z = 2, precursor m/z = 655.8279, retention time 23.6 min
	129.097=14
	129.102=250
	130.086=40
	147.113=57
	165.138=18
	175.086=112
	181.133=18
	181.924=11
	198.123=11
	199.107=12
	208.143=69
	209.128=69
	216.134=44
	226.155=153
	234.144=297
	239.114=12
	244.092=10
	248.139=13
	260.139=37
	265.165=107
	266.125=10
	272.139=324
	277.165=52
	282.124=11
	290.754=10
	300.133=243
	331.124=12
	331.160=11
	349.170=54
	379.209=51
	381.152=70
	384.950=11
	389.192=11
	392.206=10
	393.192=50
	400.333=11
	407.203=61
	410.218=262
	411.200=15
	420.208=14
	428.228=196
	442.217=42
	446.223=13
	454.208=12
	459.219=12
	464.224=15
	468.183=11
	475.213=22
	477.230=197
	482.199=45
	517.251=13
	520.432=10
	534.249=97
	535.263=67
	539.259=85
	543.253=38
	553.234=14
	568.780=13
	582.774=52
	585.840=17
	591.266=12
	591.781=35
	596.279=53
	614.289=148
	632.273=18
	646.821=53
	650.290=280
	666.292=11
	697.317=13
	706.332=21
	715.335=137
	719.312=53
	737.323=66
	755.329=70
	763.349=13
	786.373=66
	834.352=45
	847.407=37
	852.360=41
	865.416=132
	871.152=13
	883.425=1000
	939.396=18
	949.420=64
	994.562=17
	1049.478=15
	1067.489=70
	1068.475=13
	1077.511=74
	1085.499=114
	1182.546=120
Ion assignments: 147.11 y1, 234.14 y2, 349.17 y3, 420.21 y4, 477.23 y5, 614.29 y6, 715.34 y7, 786.37 y8, 883.43 y9, 442.22 y9 2+, 1085.50 y10, 543.25 y10 2+, 1182.55 y11, 591.78 y11 2+, 226.16 b2, 428.23 b3, 446.22 b8 2+, 1077.51 b10, 539.26 b10 2+, 582.77 b11 2+, 129.10 y1-H2O, 130.09 y1-NH3, 216.13 y2-H2O, 331.16 y3-H2O, 459.22 y5-H2O, 596.28 y6-H2O, 865.42 y9-H2O, 1067.49 y10-H2O, 1068.48 y10-NH3, 534.25 y10-H2O 2+, 208.14 b2-H2O, 209.13 b2-NH3, 410.22 b3-H2O, 411.20 b3-NH3, 646.82 p-H2O 2+, 239.11 int TH, 244.09 int GAD, 266.13 int HGA, 272.14 int PW(+15.99)-CO, 300.13 int PW(+15.99), 331.12 int GADS, 381.15 int HGAD, 407.20 int PATH, 464.22 int PATHG, 535.26 int PATHGA, 706.33 int PW(+15.99)PATH
Possible peptides:
  KPW(+15.99)PATHGADSK (prob. 0.90)
Theoretical neutral mass: 1309.6415 Da
Precursor error: -0.2 ppm
Matched intensity: 76%
Bond coverage: 11 of 11
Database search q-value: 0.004
Order not fixed by the main ion series: none

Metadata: The peptides result from digestion with trypsin. Instrument: Orbitrap Fusion.